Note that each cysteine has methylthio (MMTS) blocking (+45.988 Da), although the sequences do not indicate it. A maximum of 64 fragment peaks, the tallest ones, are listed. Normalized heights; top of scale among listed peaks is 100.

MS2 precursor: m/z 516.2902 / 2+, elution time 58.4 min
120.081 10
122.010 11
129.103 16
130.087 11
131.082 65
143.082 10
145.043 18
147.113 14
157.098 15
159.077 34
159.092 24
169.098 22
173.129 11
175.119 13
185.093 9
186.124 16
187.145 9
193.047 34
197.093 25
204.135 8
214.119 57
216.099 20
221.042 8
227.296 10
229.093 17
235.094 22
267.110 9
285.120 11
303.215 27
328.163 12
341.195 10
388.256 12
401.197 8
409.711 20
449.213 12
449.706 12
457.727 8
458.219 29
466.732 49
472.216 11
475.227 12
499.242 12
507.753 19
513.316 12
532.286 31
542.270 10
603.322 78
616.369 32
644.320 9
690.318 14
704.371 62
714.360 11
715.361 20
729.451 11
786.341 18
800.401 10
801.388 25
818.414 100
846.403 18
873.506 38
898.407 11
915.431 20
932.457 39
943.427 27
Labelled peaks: 147.113 = y1+; 388.256 = y4+; 616.369 = y6+; 729.451 = y7+; 873.506 = y9+; 159.077 = b2+; 216.099 = b3+; 129.103 = y1-H2O+; 130.087 = y1-NH3+; 285.120 = b4-H2O+; 131.082 = a2+
Possible sequences:
1) SAGSIVEGALK | 0.99
Mods: none
Calculated mass: 1030.5659 Da
Error: -0.0 ppm
Intensity explained: 19%
Backbone bonds with an ion: 6 of 10
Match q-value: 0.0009
Precursor neutral mass: 1030.566 Da
Residues the ladder does not order: S1-A2, V6-E7, G8-L10

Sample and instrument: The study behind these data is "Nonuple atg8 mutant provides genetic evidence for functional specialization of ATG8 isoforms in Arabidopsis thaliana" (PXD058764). Taxon: Arabidopsis thaliana. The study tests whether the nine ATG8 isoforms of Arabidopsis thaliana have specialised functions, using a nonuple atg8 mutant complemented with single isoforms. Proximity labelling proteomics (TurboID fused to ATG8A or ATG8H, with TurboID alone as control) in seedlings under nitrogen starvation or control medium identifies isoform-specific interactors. The protein sample was treated with trypsin for digestion. Peptides were fragmented with HCD and the spectra were recorded on Orbitrap Exploris 480.